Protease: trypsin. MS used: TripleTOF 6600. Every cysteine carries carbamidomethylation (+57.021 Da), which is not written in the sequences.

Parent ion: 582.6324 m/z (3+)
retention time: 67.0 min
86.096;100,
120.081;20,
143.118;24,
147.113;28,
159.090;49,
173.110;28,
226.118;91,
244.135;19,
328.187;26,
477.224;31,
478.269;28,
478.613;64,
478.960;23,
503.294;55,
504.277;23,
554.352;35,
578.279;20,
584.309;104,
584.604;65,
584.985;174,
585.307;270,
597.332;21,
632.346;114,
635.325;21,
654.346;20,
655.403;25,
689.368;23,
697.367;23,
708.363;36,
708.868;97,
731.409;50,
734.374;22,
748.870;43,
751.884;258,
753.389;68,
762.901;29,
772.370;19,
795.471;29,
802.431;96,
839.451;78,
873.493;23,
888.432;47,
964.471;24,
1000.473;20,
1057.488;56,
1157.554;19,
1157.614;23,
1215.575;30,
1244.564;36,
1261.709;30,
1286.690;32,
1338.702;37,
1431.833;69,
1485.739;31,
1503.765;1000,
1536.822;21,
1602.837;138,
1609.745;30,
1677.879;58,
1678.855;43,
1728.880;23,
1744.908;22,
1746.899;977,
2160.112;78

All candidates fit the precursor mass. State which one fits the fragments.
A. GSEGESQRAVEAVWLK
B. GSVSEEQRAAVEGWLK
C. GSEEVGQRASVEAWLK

Pick B, GSVSEEQRAAVEGWLK.

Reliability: confident, 99%
Peak identities: 86.10 [immonium L/I], 147.11 [y1], 159.09 [immonium W], 226.12 [b3-H2O], 503.29 [y4], 632.35 [y5], 635.33 [y11-NH3(2+)], 708.36 [y12(2+)], 731.41 [y6], 751.88 [y13(2+)], 802.43 [y7], 873.49 [y8], 1286.69 [y11], 1485.74 [y13-NH3]